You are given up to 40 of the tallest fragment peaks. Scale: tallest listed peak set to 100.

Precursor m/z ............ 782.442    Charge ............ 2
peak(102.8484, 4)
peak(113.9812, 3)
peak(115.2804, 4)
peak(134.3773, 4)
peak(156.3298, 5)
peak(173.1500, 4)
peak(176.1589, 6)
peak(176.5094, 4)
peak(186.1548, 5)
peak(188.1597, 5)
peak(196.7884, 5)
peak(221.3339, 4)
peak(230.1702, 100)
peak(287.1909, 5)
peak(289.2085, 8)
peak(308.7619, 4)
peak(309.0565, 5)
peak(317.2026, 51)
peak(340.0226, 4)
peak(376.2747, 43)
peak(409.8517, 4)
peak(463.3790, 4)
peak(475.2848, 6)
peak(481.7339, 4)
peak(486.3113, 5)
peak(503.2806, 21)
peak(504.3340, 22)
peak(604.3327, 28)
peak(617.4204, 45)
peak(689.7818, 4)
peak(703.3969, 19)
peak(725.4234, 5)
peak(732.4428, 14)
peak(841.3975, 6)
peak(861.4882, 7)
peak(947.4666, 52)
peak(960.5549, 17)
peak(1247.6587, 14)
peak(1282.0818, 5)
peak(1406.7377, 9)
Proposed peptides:
1) [TMT6plex]-SWTVEDLQK[TMT6plex] (confident, 99%)
Modified residues: a TMT 6/10/11-plex tag on the N-terminus and a TMT 6/10/11-plex tag on K9; Molecular formula: C65[13C]8H116N14[15N]2O21; Explained intensity: 76%; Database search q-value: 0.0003; Source protein: Serine/threonine-protein kinase 4 (STK4, Q13043); Position in protein: 438-446; Species: Homo sapiens
Assigned peaks:
230.1702 intact tag
947.4666 b6
317.2026 b1
617.4204 y3
376.2747 y1
604.3327 b3
504.3340 y2
503.2806 b2
703.3969 b4
960.5549 y6
732.4428 y4
289.2085 a1
861.4882 y5
475.2848 a2

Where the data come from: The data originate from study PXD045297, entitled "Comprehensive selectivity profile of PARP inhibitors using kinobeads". The sample under study is from Homo sapiens. Conditions of this sample: material: lysate mix of HEK293, K-562, HepG2 cells and placenta; method: kinobeads pull-down, TMT labelled. Digestion enzyme: trypsin.